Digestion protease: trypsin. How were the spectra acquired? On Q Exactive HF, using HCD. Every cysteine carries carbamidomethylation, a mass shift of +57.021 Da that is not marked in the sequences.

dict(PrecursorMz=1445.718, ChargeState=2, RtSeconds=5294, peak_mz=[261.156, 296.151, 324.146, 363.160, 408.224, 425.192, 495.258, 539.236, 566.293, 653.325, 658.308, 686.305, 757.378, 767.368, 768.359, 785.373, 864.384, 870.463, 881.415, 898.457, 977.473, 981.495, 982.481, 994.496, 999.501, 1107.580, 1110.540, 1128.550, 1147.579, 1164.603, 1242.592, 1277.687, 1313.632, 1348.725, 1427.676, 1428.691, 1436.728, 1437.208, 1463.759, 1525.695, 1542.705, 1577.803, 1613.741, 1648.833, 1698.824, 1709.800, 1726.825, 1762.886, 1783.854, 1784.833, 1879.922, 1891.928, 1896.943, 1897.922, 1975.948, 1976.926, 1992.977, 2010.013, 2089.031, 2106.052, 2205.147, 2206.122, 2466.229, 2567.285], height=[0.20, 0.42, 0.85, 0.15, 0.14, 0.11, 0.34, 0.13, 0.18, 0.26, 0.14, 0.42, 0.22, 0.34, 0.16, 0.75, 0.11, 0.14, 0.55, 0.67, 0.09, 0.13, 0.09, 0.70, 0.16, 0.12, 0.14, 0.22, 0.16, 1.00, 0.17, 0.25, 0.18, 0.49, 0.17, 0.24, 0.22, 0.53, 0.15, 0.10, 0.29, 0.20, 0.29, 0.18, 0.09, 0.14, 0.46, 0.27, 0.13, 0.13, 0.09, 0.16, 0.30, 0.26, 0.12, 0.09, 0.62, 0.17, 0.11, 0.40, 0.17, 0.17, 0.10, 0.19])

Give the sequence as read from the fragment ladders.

A precursor at m/z 1445.718 with charge 2+ means a neutral mass of 2889.421 Da.

y ladder, read from the C-terminal end, beginning with water plus a proton (19.018):
y2 261.156: +242.138 = a gap (could be E + L/I, or K + N, in either order)
y3 408.224: +147.068 = F
y4 495.258: +87.034 = S
y5 566.293: +71.035 = A
y6 653.325: +87.032 = S
y7 767.368: +114.043 = N
y8 881.415: +114.047 = N
y9 994.496: +113.081 = L/I
y10 1107.580: +113.084 = L/I
y11 1164.603: +57.023 = G
y12 1277.687: +113.084 = L/I
y13 1348.725: +71.038 = A
y14 1463.759: +115.034 = D
y15 1577.803: +114.044 = N
y16 1648.833: +71.030 = A
y17 1762.886: +114.053 = N
y18 1891.928: +129.042 = E
y19 1992.977: +101.049 = T
y20 2106.052: +113.075 = L/I
y ion 2466.229: +360.177 = a gap (residues unknown)
y ion 2567.285: +101.056 = T
From the last y ion to the whole peptide (MH+): 323.14 = a gap (could be H + W, in either order)

b ions: N-terminus first, starting mass one proton (1.007):
b2 324.146: +323.139 = a gap (could be H + W, in either order)
b3 425.192: +101.046 = T
b4 539.236: +114.044 = N
b5 686.305: +147.069 = F
b6 785.373: +99.068 = V
b7 898.457: +113.084 = L/I
b8 999.501: +101.044 = T
b9 1128.550: +129.049 = E
b10 1242.592: +114.042 = N
b11 1313.632: +71.040 = A
b12 1427.676: +114.044 = N
b13 1542.705: +115.029 = D
b14 1613.741: +71.036 = A
b15 1726.825: +113.084 = L/I
b16 1783.854: +57.029 = G
b17 1896.943: +113.089 = L/I
b18 2010.013: +113.070 = L/I

Result: [323.139]TNFVLTENANDALGLLNNSASF[242.138], incomplete where a mass is shown. Read L as L or I.

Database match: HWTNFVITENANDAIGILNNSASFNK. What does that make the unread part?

The gap of 323.139 is HW, calculated 323.138.
The gap of 242.138 is NK, calculated 242.138.
The peptide's calculated mass is 2889.405 Da.

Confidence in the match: confident, 99%
Peak labels:
* 1164.603 = y11
* 324.146 = b2
* 785.373 = b6
* 994.496 = y9
* 898.457 = b7
* 1992.977 = y19
* 881.415 = y8
* 1437.208 = precursor-NH3^2
* 1348.725 = y13
* 1726.825 = b15
* 296.151 = a2
* 686.305 = b5
* 2106.052 = y20
* 495.258 = y4
* 767.368 = y7
* 1896.943 = b17
* 1542.705 = b13
* 1613.741 = b14
* 1762.886 = y17
* 653.325 = y6
* 1277.687 = y12
* 1428.691 = b12 M+1
* 1128.550 = b9
* 757.378 = a6
* 261.156 = y2
* 1577.803 = y15
* 2567.285 = y24
* 1648.833 = y16
* 1313.632 = b11
* 566.293 = y5
* 2010.013 = b18
* 1427.676 = b12
* 1242.592 = b10
* 1891.928 = y18
* 999.501 = b8
* 1147.579 = y11-NH3
* 1463.759 = y14
* 1110.540 = b9-H2O
* 408.224 = y3
* 1709.800 = b15-NH3
* 658.308 = a5
* 870.463 = a7
* 539.236 = b4
* 981.495 = b8-H2O
* 1783.854 = b16
* 1975.948 = y19-NH3
* 1107.580 = y10
* 425.192 = b3
* 864.384 = y8-NH3
* 2089.031 = y20-NH3
* 2466.229 = y23
* 977.473 = y9-NH3
* 1879.922 = b17-NH3
* 1698.824 = a15
* 982.481 = b8-NH3